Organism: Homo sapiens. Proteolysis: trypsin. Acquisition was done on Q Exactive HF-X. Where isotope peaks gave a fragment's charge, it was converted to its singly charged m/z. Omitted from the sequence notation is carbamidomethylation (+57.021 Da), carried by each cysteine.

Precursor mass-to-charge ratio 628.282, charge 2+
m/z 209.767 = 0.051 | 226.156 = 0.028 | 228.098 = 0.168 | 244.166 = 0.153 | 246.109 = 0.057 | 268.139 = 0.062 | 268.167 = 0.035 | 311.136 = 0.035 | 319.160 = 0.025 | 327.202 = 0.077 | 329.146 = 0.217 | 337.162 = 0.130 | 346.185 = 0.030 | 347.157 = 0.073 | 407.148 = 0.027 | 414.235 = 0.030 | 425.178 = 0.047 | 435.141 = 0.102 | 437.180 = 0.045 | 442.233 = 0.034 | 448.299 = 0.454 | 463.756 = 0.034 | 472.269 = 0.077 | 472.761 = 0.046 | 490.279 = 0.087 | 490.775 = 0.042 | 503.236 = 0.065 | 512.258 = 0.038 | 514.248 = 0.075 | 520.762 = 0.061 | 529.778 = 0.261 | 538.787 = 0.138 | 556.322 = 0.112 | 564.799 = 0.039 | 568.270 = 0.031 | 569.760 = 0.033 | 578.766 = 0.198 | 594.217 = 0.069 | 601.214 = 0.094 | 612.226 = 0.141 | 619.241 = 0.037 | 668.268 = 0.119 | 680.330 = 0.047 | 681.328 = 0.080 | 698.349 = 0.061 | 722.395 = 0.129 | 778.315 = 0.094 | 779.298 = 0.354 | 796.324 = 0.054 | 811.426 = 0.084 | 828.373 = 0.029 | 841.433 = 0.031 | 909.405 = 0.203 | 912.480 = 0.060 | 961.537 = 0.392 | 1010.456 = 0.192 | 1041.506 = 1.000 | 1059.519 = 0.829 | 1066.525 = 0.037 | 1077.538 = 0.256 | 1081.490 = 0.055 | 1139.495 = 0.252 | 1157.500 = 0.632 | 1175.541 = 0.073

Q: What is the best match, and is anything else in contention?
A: SSATIQNET[Phospho]PK
Posterior probability: 99%
Alternatives: n/a

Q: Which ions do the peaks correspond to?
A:
779.298	y6-NH3
329.146	b4-H2O
909.405	y7
1010.456	y8
228.098	b3-H2O
244.166	y2
668.268	y5
778.315	y6-H2O
811.426	y7-H3PO4
327.202	y3-H3PO4
347.157	b4
698.349	y6-H3PO4
912.480	y8-H3PO4
246.109	b3
1081.490	y9
796.324	y6
425.178	y3
442.233	b5-H2O
414.235	int. ATIQ
226.156	y2-H2O
319.160	a4